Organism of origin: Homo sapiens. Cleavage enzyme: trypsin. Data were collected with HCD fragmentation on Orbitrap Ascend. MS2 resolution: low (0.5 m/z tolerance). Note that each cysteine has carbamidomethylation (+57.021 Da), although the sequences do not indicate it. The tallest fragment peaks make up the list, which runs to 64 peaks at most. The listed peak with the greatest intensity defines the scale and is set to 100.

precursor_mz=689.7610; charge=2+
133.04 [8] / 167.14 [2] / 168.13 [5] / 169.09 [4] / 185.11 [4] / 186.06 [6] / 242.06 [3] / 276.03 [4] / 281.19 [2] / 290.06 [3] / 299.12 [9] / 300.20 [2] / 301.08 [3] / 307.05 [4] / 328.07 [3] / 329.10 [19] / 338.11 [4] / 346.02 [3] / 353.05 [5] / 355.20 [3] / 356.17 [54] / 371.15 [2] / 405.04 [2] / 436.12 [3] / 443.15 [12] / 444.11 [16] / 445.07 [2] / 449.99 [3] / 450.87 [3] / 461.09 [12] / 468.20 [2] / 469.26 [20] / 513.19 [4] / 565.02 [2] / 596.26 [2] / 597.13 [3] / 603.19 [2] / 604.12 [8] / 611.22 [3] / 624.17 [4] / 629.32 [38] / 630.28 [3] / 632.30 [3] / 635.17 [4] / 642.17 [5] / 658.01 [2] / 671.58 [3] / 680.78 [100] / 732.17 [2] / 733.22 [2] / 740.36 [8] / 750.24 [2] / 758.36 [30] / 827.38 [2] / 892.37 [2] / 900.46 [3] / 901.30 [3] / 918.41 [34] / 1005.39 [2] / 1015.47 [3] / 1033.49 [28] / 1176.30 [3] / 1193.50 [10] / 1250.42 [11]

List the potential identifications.
1) QGCDCECLGGGR(+10): 0.99

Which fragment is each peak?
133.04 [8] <?> / 167.14 [2] <y1-H2O> / 168.13 [5] <?> / 169.09 [4] <?> / 185.11 [4] <y1> / 186.06 [6] <b2> / 242.06 [3] <y2> / 276.03 [4] <?> / 281.19 [2] <y3-H2O> / 290.06 [3] <?> / 299.12 [9] <y3> / 300.20 [2] <?> / 301.08 [3] <?> / 307.05 [4] <?> / 328.07 [3] <b3-H2O> / 329.10 [19] <b3-NH3> / 338.11 [4] <y4-H2O> / 346.02 [3] <b3> / 353.05 [5] <?> / 355.20 [3] <?> / 356.17 [54] <y4> / 371.15 [2] <?> / 405.04 [2] <?> / 436.12 [3] <?> / 443.15 [12] <b4-H2O> / 444.11 [16] <b4-NH3> / 445.07 [2] <b4-NH3 isotope> / 449.99 [3] <?> / 450.87 [3] <?> / 461.09 [12] <b4> / 468.20 [2] <?> / 469.26 [20] <y5> / 513.19 [4] <?> / 565.02 [2] <?> / 596.26 [2] <?> / 597.13 [3] <?> / 603.19 [2] <b5-H2O> / 604.12 [8] <b5-NH3> / 611.22 [3] <?> / 624.17 [4] <?> / 629.32 [38] <y6> / 630.28 [3] <y6 isotope> / 632.30 [3] <?> / 635.17 [4] <?> / 642.17 [5] <?> / 658.01 [2] <?> / 671.58 [3] <?> / 680.78 [100] <prec-H2O 2+> / 732.17 [2] <b6-H2O> / 733.22 [2] <?> / 740.36 [8] <y7-H2O> / 750.24 [2] <b6> / 758.36 [30] <y7> / 827.38 [2] <?> / 892.37 [2] <b7-H2O> / 900.46 [3] <?> / 901.30 [3] <y8-NH3> / 918.41 [34] <y8> / 1005.39 [2] <b8-H2O> / 1015.47 [3] <y9-H2O> / 1033.49 [28] <y9> / 1176.30 [3] <?> / 1193.50 [10] <y10> / 1250.42 [11] <y11>

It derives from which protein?
14 kDa phosphohistidine phosphatase (PHPT1, Q9NRX4), residues 67 to 78.

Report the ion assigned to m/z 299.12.
The peak at m/z 299.12 is the ion y3, which here means the last 3 residues (GGR), charge 1+.

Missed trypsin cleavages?
Zero.

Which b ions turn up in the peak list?
b2, b3, b4 and b6.